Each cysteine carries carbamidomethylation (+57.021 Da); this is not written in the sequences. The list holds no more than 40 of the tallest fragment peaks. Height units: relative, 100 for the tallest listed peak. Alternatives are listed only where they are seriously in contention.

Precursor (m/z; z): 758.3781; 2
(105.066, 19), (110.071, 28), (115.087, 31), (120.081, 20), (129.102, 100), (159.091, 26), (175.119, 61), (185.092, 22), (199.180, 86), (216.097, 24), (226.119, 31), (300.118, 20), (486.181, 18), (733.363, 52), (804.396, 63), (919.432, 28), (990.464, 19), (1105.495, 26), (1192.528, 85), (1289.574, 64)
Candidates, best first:
  LLPSDADAGMEQLR (very strong)
Chemical formula: C63H106N18O23S
Mass error: +1.2 ppm
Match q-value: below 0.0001
Order taken from the database: G9-L13
Fragment ions: a2+ (199.180) | y11+ (1192.528) | y12+ (1289.574) | y7+ (804.396) | y1+ (175.119) | y6+ (733.363) | y8+ (919.432) | y10+ (1105.495) | PS internal (185.092) | PSD internal (300.118) | y9+ (990.464) | PSDAD internal (486.181)

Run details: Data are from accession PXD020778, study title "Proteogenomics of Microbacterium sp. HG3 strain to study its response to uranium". Sampled organism(s): Microbacterium sp. Conditions of this sample: strain: HG3. For digestion, trypsin was used. The mass spectrometer used for acquisition was Q Exactive HF.